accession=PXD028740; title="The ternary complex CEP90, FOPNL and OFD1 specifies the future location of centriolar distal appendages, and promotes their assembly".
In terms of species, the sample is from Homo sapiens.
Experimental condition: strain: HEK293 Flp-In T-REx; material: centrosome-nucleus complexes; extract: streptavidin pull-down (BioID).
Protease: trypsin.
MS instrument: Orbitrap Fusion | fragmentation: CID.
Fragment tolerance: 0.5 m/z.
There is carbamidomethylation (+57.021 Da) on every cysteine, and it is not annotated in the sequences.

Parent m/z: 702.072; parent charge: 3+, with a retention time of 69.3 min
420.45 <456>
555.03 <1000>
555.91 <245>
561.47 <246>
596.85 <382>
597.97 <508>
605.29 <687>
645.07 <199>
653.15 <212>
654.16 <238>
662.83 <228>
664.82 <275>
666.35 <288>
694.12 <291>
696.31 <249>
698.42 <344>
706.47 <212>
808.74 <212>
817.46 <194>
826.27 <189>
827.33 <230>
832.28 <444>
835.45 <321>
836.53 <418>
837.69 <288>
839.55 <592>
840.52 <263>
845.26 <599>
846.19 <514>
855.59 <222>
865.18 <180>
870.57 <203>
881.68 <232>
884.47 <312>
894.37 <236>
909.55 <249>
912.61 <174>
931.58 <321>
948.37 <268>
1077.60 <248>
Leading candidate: TNTVPIKPLISTPPVSSQPK (toss-up)
Observed mass: 2103.194 Da
Assigned peaks:
| m/z | ion |
|---|---|
| 839.55 | y8 |
| 420.45 | y8²⁺ |
| 845.26 | y16²⁺ |
| 894.37 | y17²⁺ +V |
| 596.85 | y17³⁺ |
| 1077.60 | b10 |
| 696.31 | p-H2O³⁺ |
| 840.52 | y8 13C |